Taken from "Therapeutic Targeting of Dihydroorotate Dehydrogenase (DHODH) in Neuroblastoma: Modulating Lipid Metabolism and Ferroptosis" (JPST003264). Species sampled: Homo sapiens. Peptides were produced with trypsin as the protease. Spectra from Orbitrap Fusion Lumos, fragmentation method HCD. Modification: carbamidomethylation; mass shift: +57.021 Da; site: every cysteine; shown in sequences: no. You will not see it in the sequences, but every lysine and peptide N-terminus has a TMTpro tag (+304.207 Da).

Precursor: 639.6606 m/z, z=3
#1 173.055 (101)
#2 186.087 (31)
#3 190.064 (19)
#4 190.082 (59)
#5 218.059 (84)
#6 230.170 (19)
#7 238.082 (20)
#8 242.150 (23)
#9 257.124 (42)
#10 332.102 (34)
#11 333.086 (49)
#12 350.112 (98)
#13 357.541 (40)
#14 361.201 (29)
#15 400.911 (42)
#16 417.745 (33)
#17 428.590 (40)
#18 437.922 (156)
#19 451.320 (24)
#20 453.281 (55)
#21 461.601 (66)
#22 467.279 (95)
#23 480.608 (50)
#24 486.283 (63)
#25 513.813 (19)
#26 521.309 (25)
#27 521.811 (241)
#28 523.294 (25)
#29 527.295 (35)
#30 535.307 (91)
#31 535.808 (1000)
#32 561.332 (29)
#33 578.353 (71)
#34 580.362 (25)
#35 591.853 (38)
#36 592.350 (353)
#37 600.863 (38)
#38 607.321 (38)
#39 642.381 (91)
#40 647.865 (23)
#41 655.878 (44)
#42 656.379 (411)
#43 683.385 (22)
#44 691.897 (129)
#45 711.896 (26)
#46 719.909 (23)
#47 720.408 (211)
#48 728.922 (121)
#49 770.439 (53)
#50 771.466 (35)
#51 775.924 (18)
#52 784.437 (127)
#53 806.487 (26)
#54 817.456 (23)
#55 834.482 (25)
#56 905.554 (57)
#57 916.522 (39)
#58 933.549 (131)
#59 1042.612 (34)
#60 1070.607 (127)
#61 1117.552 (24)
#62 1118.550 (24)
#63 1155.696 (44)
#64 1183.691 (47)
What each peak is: y2 +GN (190.082), y3 +C (350.112), b2 +MR (592.350), b3++ +E (361.201), b4 +I (834.482), b4++ (417.745), b5 +V (933.549), b5++ (467.279), b6 +H (1070.607), b6++ (535.808), b7 +I (1183.691), b8++ +Q (656.379), b9++ +A (691.897), b10++ +G (720.408), b11++ +Q (784.437), y2-NH3 (173.055), y3-H2O (332.102), y3-NH3 (333.086), b4-NH3 (817.456), b5-NH3 (916.522), b6-NH3++ (527.295), b8-NH3++ (647.865), b9-NH3++ (683.385), b10-NH3++ (711.896), b11-NH3++ (775.924), a4 (806.487), a5 (905.554), a6 (1042.612), a7 (1155.696), GQ internal (186.087), CG-CO internal (190.064), CG internal (218.059), IQ internal (242.150), QAG internal (257.124)
Peptide matches:
* MREIVHIQAGQCGN (50%)
* MREIVHLQAGQCGN (50%)